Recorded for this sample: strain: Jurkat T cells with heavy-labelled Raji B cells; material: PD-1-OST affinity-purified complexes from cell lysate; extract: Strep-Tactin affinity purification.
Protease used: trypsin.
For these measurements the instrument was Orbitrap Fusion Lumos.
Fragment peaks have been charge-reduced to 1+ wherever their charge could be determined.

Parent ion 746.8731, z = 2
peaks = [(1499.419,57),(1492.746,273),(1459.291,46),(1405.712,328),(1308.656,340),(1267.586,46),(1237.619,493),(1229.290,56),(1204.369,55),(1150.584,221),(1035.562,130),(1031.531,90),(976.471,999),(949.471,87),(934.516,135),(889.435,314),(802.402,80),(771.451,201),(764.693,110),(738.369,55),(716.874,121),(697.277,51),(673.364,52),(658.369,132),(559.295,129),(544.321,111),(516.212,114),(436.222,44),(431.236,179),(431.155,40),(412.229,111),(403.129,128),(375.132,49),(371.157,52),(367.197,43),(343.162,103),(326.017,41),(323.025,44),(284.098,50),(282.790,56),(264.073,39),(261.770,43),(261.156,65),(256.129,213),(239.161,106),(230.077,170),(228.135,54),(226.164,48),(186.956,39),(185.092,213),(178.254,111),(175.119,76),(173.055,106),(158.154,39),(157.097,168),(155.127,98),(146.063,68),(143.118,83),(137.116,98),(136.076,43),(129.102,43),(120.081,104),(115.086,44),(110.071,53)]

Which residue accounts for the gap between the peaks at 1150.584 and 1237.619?
The gap comes to 87.035. The residue that fits is serine (S), residue mass 87.032.

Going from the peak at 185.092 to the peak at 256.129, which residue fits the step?
The observed gap, 71.037, agrees with the residue mass of alanine (A), 71.037.

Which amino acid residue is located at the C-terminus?
K, lysine.

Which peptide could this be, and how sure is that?
SPASDTYIVFGEAK(+8) - confident

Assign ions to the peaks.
[(120.081, "imm F"), (136.076, "imm Y"), (137.116, "y1-H2O"), (155.127, "y1"), (157.097, "a2"), (185.092, "b2"), (226.164, "y2"), (228.135, "a3"), (256.129, "b3"), (343.162, "b4"), (371.157, "internal PASD"), (412.229, "y4"), (559.295, "y5"), (658.369, "y6"), (771.451, "y7"), (934.516, "y8"), (1035.562, "y9"), (1150.584, "y10"), (1237.619, "y11"), (1267.586, "b12"), (1308.656, "y12"), (1405.712, "y13"), (1492.746, "precursor")]

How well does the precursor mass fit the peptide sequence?
theoretical_mz=746.8741; error=-1.4 ppm.

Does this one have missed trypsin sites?
None were missed.

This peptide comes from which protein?
Nascent polypeptide-associated complex subunit alpha (NACA, Q13765), residues 114 to 127.